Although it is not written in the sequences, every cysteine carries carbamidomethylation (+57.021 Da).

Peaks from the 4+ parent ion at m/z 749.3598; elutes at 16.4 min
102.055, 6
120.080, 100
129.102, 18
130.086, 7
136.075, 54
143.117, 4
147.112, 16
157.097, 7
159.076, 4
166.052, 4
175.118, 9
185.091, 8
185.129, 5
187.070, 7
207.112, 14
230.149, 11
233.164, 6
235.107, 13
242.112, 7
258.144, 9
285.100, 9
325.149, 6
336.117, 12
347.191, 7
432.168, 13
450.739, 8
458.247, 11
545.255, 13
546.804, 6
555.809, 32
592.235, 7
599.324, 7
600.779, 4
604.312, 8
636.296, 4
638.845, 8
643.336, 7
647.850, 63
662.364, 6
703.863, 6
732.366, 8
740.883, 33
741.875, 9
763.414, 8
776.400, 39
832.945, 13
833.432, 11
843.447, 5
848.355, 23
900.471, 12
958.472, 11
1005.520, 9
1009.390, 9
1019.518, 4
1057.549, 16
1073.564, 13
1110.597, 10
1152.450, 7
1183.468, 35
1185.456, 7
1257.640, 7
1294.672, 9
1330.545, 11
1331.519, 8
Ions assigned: 102.055 is E immonium, 120.080 is F immonium, 129.102 is y1-H2O, 130.086 is y1-NH3, 136.075 is Y immonium, 147.112 is y1, 157.097 is PS-CO internal, 159.076 is GE-CO internal, 185.091 is PS internal, 185.129 is LA internal, 187.070 is GE internal, 258.144 is y2-H2O, 285.100 is b2, 336.117 is DYG internal, 347.191 is y3, 432.168 is b3, 450.739 is y8++, 545.255 is b4, 546.804 is y10-H2O++, 555.809 is y10++, 592.235 is b10++, 599.324 is y11++, 638.845 is y12-H2O++, 647.850 is y12++, 662.364 is y6, 703.863 is y13-NH3++, 732.366 is y14-NH3++, 740.883 is y14++, 763.414 is y7, 776.400 is y15++, 832.945 is y16++, 848.355 is b7, 900.471 is y8, 1183.468 is b10, 1330.545 is b11
Proposed sequence: M(ox)HFISTDYGDFLAGEPSPIHTTTIAEK
ID confidence: 0.99
PTMs: oxidation on M1
Formula: C134H200N32O44S
Calculated mass: 2993.4117 Da
Mass error: -0.5 ppm
Bond coverage: 16 of 26
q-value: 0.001
Species: Dictyostelium discoideum
Order taken from the database: M1-H2, S5-D7, Y8-D10, G14-E15, P18-I19, T22-I24, A25-E26

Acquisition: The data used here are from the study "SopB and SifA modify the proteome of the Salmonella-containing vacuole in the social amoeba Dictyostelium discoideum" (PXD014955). Species listed for the study: Dictyostelium discoideum and Salmonella enterica subsp. enterica serovar Typhimurium str. 14028S. Recorded for this sample: fraction: gel slice 7. The proteins were cleaved with trypsin. How were the spectra acquired? On Q Exactive, using HCD.